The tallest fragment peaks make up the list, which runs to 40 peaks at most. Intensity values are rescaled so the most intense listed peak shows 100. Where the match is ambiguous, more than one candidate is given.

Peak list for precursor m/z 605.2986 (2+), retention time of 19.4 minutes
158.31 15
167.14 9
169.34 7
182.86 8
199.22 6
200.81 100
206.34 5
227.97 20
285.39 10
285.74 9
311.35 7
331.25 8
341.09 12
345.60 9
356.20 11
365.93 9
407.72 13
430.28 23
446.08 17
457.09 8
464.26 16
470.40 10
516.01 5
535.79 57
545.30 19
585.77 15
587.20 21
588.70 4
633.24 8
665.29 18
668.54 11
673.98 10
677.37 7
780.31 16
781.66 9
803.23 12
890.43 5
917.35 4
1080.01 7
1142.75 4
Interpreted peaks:
430.28 → y4
545.30 → y5 +D
665.29 → b5
780.31 → b6 +D
Sequence: YRTEDDGVVR, 90%
Modified residues: none
Bond coverage: 2 of 9
Protein's organism: Bombyx mori
Neutral mass: 1208.583 Da
Order taken from the database: Y1-D5, G7-R10

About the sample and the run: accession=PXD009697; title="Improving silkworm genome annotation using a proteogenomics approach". The sample under study is from Bombyx mori. Proteolysis was carried out with trypsin. Tandem mass spectra were obtained on LTQ Orbitrap.